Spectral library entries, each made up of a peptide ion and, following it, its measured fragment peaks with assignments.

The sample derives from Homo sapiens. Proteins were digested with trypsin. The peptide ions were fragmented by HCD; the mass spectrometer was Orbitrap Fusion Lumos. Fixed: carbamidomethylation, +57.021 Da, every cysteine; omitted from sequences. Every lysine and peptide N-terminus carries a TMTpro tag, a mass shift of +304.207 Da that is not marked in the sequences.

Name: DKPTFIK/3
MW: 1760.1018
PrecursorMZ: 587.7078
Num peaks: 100
110.071 3
136.076 5
178.406 36
178.413 10
179.169 3
230.170 25
232.176 6
233.180 8
305.214 15 cleaved tag
323.225 5
388.288 12
412.777 8
420.241 36 b(1)
426.775 20 b(2)++
437.268 3
440.283 7
451.320 43 y(1)
475.302 3 b(3)++
525.825 9 b(4)++
564.404 14 y(2)
582.039 3
585.362 11
599.360 19 b(5)++
641.906 4
655.902 17 b(6)++
664.909 3
671.441 28 y(6)++
691.408 6
695.419 4
697.425 5
703.430 3
711.472 15 y(3)
728.955 11
753.448 3
754.453 3
764.973 8
766.476 17
785.979 3
788.486 3
791.486 3
791.982 7
793.987 3
794.491 6
794.990 8
799.996 17
800.492 76
800.990 97
802.495 64
802.996 71
803.498 100
812.520 5 y(4)
814.490 4
816.993 5
852.543 7 b(2)
891.562 6 y(5)-H2O
909.572 46 y(5)
929.780 3
1036.572 3
1042.592 2
1149.662 4
1150.661 6
1153.668 3
1154.673 4
1155.676 6
1169.720 3 a(5)
1180.740 5
1181.740 8
1184.749 5
1185.752 5
1186.755 8
1197.709 4 b(5)
1296.763 3
1301.777 3
1310.797 6 b(6)
1367.799 5
1374.819 4
1375.819 5
1376.828 6
1421.817 4
1422.813 7
1428.832 3
1430.843 3
1432.854 4
1434.850 4
1436.846 8
1438.837 33
1440.834 38
1444.855 14
1446.856 24
1448.862 28
1450.870 39
1452.870 29
1467.836 3
1468.831 3
1469.835 4
1472.842 3
1474.850 4
1476.855 3
1479.869 5
1481.864 3
Posterior probability: 0.99

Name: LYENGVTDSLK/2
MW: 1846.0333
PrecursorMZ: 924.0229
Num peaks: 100
136.076 4 immonium Y
173.150 2
178.400 5
178.404 38
178.411 100
178.416 4
199.787 2
200.139 2
230.170 12
232.177 3
233.180 5
242.150 2
244.093 3 int(EN)
283.129 2
305.214 15 cleaved tag
312.131 3
323.225 15
330.140 2
388.289 4
390.304 12 a(1)
418.299 30 b(1)
425.216 2
432.235 2
441.239 2
451.320 29 y(1)
473.760 2
505.260 3
505.761 21
529.312 2
553.368 3 a(2)
564.404 7 y(2)
565.335 2
581.363 12 b(2)
651.437 32 y(3)
680.126 2
682.410 3 a(3)
710.405 14 b(3)
747.368 2
751.411 3
766.464 7 y(4)
767.430 5
780.741 2
783.413 2
821.005 2
824.448 11 b(4)
867.511 23 y(5)
881.470 13 b(5)
888.152 2
897.537 2
915.012 9 parent-H2O++
915.511 12 parent-NH3++
929.255 2
946.519 4
952.543 5 a(6)
966.582 4 y(6)
980.537 13 b(6)
982.523 3
1009.509 2
1010.516 19
1023.601 9 y(7)
1059.598 2
1063.577 2 b(7)-H2O
1081.585 7 b(7)
1120.624 2 y(8)-NH3
1123.599 12
1137.643 12 y(8)
1178.602 2 b(8)-H2O
1179.595 2 b(8)-NH3
1187.660 3
1196.612 25 b(8)
1248.676 3 y(9)-H2O
1251.659 3
1265.636 2 b(9)-H2O
1266.688 9 y(9)
1283.644 8 b(9)
1368.732 2 a(10)
1378.718 5 b(10)-H2O
1396.727 9 b(10)
1414.728 2
1429.751 16 y(10)
1440.731 2
1452.740 2
1524.794 4
1542.837 5
1614.869 4
1617.877 3
1666.880 2
1667.889 4
1668.882 7
1671.904 2
1672.896 5
1673.906 6
1684.915 5
1685.905 21
1686.063 2
1686.903 28
1689.914 16
1690.916 21
1691.920 30
1821.289 4
Posterior probability: 0.99

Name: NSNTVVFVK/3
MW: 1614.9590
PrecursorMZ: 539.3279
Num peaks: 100
110.071 2
120.081 40 immonium F
136.076 2
141.102 7
149.455 2
149.470 2
149.480 3
149.489 3
149.495 3
149.499 3
149.504 4
149.509 3
149.514 7
149.519 7
149.524 11
149.529 12
149.534 11
149.539 28
149.545 33
149.550 16
149.555 11
149.560 13
149.565 7
149.570 8
149.575 4
149.580 4
149.585 4
149.590 3
149.595 4
149.600 2
149.605 3
149.610 2
149.614 2
149.619 2
149.629 2
159.092 3
169.097 10
173.128 3
175.119 3
178.405 9
178.412 6
198.087 2
219.149 26 int(VF-CO)
230.170 8
233.180 4
240.134 7
247.144 9 int(VF)
274.690 10
279.154 3
301.664 3
305.214 10 cleaved tag
310.670 3
323.217 16
329.678 4
338.191 8
339.182 2
343.184 2
343.676 4
347.197 4
352.188 42
361.194 26
370.696 3
376.252 2
379.212 2
387.725 8
388.217 3
388.288 5
401.723 14
410.728 4
419.258 14 b(1)
433.273 22
450.317 2
451.320 100 y(1)
488.279 2 b(2)-H2O
506.290 12 b(2)
520.306 7
548.373 22
550.389 58 y(2)
601.363 9
605.394 5
620.333 29 b(3)
633.390 24
643.331 6
645.426 19
677.354 9
693.385 9 a(4)
697.457 50 y(3)
703.370 43 b(4)-H2O
704.463 3
721.380 76 b(4)
732.458 24
740.383 12
748.430 4
776.423 3
792.454 8 a(5)
796.525 25 y(4)
802.437 6 b(5)-H2O
820.449 43 b(5)
900.547 2
919.516 20 b(6)
Posterior probability: 0.99

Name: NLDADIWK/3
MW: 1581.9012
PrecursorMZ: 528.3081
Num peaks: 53
110.072 1
120.081 3
141.102 1
144.081 1
156.077 3
159.077 2 int(DA-CO)
159.092 33 immonium W
170.060 6
174.055 1
178.406 8
178.412 4
187.071 3 int(DA)
201.123 4 int(LD-CO)
229.118 2 int(LD)
230.170 4
232.177 1
233.180 2
244.164 2
272.176 1
302.098 2 int(DAD)
305.215 4 cleaved tag
310.690 24 y(2)-NH3++
319.204 2 y(2)++
324.188 5
388.288 2
419.258 17 b(1)
440.284 2
450.318 2
451.321 57 y(1)
468.279 4
491.316 1
504.347 2 a(2)
506.327 2
532.342 15 b(2)
564.405 1
615.347 2
620.373 1 y(2)-NH3
630.342 1 b(3)-NH3
636.398 3
637.400 58 y(2)
646.366 1
647.369 29 b(3)
718.406 7 b(4)
744.390 3
750.484 3 y(3)
761.447 2
815.422 2 b(5)-H2O
816.409 2 b(5)-NH3
832.430 3
833.432 100 b(5)
865.510 1 y(4)
918.521 2 a(6)
946.516 11 b(6)
Posterior probability: 0.99

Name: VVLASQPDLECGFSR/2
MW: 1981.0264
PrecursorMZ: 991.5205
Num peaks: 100
110.223 5
110.227 3
120.081 2 immonium F
158.092 2 y(1)-NH3
175.119 6 y(1)
175.527 2
178.400 6
178.405 100
178.412 89
178.416 7
199.789 3
202.543 2
203.101 2
210.376 2
215.320 2
219.633 2
230.170 10
232.177 3
233.180 4
244.302 2
262.151 4 y(2)
292.889 2
305.214 12 cleaved tag
326.171 2 int(PDL)
376.288 21 a(1)
394.126 2
403.280 2
404.283 64 b(1)
451.319 6
455.213 3 int(PDLE)
466.239 3 y(4)
475.357 2 a(2)
487.151 2
503.351 33 b(2)
588.440 4 a(3)
609.244 3 y(5)-NH3
615.244 3 int(PDLEC)
616.435 23 b(3)
626.271 17 y(5)
687.472 16 b(4)
704.385 2
717.640 2
755.314 2 y(6)
756.495 4 b(5)-H2O
774.504 8 b(5)
786.353 2
791.530 2
839.573 2
839.668 2
868.340 3
868.397 42 y(7)
874.567 6 a(6)
875.479 5
884.554 7 b(6)-H2O
902.561 12 b(6)
929.187 4
946.515 2
971.008 4
983.010 5 parent-NH3++
988.563 2
1020.443 2
1045.585 2
1063.453 2 y(9)-NH3
1064.452 3 y(9)-NH3 iso1
1080.475 23 y(9)
1114.641 5 b(8)
1115.644 5 b(8) iso1
1150.594 2
1158.672 3
1191.520 3
1208.532 4 y(10)
1278.540 2 y(11)-NH3
1279.543 3 y(11)-NH3 iso1
1295.568 15 y(11)
1296.570 21 y(11) iso1
1349.595 2
1357.768 4
1365.768 2
1366.604 12 y(12)
1367.607 31
1445.184 2
1462.671 2 y(13)-NH3
1479.688 13 y(13)
1480.690 38
1578.755 14 y(14)
1579.758 54
1678.825 7
1750.869 5
1752.861 2
1753.873 9
1803.870 3
1804.878 7
1808.890 5
1820.896 11
1821.187 6
1821.897 43
1825.911 31
1827.916 59
1851.897 2
1854.900 3
Posterior probability: 0.99